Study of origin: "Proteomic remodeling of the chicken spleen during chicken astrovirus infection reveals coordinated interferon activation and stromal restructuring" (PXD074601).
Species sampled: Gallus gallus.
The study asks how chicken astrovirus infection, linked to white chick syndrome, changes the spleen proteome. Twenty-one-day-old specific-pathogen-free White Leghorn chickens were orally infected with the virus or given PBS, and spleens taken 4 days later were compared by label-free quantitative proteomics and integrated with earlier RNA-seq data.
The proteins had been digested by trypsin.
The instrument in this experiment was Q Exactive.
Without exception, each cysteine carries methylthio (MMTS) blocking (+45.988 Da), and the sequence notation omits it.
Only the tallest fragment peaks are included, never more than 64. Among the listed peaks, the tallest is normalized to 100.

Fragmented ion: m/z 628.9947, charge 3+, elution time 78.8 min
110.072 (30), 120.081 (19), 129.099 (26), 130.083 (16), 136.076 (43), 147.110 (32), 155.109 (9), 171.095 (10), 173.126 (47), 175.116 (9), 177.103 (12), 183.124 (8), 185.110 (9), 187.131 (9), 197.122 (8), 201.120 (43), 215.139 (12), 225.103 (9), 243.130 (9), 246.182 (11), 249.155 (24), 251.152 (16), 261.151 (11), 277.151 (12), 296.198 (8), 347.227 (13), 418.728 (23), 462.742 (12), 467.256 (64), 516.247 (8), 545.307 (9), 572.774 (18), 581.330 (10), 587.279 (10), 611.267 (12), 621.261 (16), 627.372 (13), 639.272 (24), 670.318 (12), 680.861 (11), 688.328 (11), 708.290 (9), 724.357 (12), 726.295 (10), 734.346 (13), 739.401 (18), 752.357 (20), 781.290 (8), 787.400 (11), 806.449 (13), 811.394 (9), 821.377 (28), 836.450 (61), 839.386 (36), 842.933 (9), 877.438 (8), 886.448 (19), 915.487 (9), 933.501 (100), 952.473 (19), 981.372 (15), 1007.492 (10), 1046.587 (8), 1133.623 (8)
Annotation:
* 147.110 = y1 +K
* 246.182 = y2 +V
* 347.227 = y3 +T
* 581.330 = y5 +YA
* 739.401 = y7 +SA
* 836.450 = y8 +P
* 418.728 = y8²⁺
* 933.501 = y9 +P
* 467.256 = y9²⁺
* 1046.587 = y10 +L
* 1133.623 = y11 +S
* 842.933 = y16²⁺
* 886.448 = y17²⁺ +S
* 201.120 = b2 +LS
* 752.357 = b7
* 839.386 = b8 +S
* 952.473 = b9 +L
* 915.487 = y9-H2O
* 877.438 = y17-H2O²⁺
* 296.198 = b3-H2O
* 821.377 = b8-H2O
* 811.394 = b16-H2O²⁺
* 173.126 = a2
* 724.357 = a7
* 516.247 = PPSAY internal
* 587.279 = PPSAYA internal
* 110.072 = H immonium
* 136.076 = Y immonium
Suggested sequence: LSLEGDHSLPPSAYATVK
Conf.: confident
Modified residues: none; Elemental formula: C84H133N21O28; Monoisotopic mass: 1883.9629 Da; Precursor mass error: -0.3 ppm; Matched intensity: 61%; Backbone bonds with an ion: 11 of 17; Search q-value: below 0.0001; Source protein: Annexin A2 (ANXA2, P17785); Taxon: Gallus gallus; Residues the ladder does not order: L3-H7, S12-A13, Y14-A15